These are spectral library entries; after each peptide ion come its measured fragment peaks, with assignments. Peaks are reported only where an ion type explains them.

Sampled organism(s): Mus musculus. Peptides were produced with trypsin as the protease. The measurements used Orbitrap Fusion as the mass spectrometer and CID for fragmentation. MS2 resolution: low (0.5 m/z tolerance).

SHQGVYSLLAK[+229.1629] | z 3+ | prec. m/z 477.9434
```
280.84 11 "y3^2"
376.36 68 "y1"
380.49 3 "b7^2"
427.90 25 "b8-H2O^2"
429.40 3 "y2-H2O"
436.86 45 "b8^2"
447.42 97 "y2"
484.46 26 "b9-H2O^2"
493.31 100 "b9^2"
519.84 18 "b10-H2O^2"
528.88 96 "b10^2"
560.50 29 "y3"
561.54 1 "y3 13C"
672.46 4 "b6"
673.40 1 "b6 13C"
759.50 4 "b7"
872.54 18 "b8"
873.46 1 "b8 13C"
```
Estimated confidence: 99%

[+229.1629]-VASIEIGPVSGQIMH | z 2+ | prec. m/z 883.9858
```
269.21 6 "y2-H2O"
287.17 11 "y2"
301.29 5 "a1"
329.38 11 "b1"
400.32 26 "y3 or b2"
469.37 6 "b3-H2O"
487.44 15 "b3"
528.45 3 "y4"
582.45 14 "b4-H2O"
585.36 8 "y5"
600.54 18 "b4"
672.37 33 "y6"
729.58 71 "b5"
814.56 5 "a6"
824.59 5 "b6-H2O"
842.58 100 "b6"
868.59 18 "y8"
875.35 17 "parent-H2O^2"
899.56 71 "b7"
900.62 7 "b7 13C"
925.58 44 "y9"
996.82 4 "b8"
1038.71 19 "y10"
1039.78 3 "y10 13C"
1077.76 3 "b9-H2O"
1095.78 54 "b9"
1149.61 4 "y11-H2O"
1167.67 18 "y11"
1182.87 18 "b10"
1239.89 3 "b11"
1280.76 6 "y12"
1367.85 29 "y13 or b12"
1421.88 4 "y14-NH3"
1422.78 4 "y14-NH3 13C"
1438.87 6 "y14"
1481.02 67 "b13"
1482.05 10 "b13 13C"
1612.12 61 "b14"
1613.04 8 "b14 13C"
```
Estimated confidence: 99%

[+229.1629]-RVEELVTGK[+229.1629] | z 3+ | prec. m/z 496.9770
```
307.72 18 "b3^2"
358.44 11 "a1 or y1-H2O"
372.53 85 "b4^2"
376.31 34 "y1"
377.33 6 "y1 13C"
416.34 20 "y2-NH3"
429.09 77 "b5^2"
433.41 60 "y2"
434.28 18 "y2 13C"
478.33 61 "b6^2"
491.41 45 "parent-H2O^3"
520.11 14 "b7-H2O^2"
529.25 25 "b7^2"
534.49 100 "y3"
535.46 45 "y3 13C"
557.72 11 "b8^2"
597.42 3 "b3-NH3"
633.50 20 "y4"
726.50 10 "b4-NH3"
743.54 5 "b4"
746.68 10 "y5"
856.65 17 "b5"
857.57 10 "b5 13C"
955.68 6 "b6"
```
Estimated confidence: 99%